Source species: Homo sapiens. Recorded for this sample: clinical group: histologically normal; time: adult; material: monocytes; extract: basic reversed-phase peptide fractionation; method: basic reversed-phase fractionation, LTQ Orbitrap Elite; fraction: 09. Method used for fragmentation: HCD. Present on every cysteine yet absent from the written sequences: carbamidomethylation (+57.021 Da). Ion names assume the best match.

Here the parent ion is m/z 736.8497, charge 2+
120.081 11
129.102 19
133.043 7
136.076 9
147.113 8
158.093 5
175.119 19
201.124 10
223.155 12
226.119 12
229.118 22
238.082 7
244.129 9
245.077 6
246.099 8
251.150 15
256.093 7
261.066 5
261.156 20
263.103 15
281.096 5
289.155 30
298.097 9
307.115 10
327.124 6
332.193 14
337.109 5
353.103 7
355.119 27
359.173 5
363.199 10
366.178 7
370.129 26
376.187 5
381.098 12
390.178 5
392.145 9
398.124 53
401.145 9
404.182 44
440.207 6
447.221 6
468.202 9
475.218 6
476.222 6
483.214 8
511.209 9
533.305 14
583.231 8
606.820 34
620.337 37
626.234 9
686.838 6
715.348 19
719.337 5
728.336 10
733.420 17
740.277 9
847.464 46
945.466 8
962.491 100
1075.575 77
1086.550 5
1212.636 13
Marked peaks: 175.119 is y1, 363.199 is y3, 533.305 is y5, 620.337 is y6, 733.420 is y7, 847.464 is y8, 962.491 is y9, 1075.575 is y10, 1212.636 is y11, 606.820 is y11++, 686.838 is y12++, 261.066 is b2, 398.124 is b3, 511.209 is b4, 626.234 is b5, 740.277 is b6, 158.093 is y1-NH3, 945.466 is y9-NH3, 370.129 is a3, 483.214 is a4, 728.336 is parent-NH3++, 201.124 is LS internal, 223.155 is HL-CO internal, 229.118 is LD internal, 251.150 is HL internal, 298.097 is CH internal, 366.178 is HLD internal, 133.043 is imm(C(cam))
Proposed sequence: (+43.01)-GCHLDNLSGLTSR - 99%
Modified residues: carbamylation on the N-terminus; Elemental formula: C58H97N21O22S; Mass error: +0.7 ppm; Bond coverage: 10 of 12; Species: Homo sapiens; Order not shown by the fragments: G9-L10, T11-S12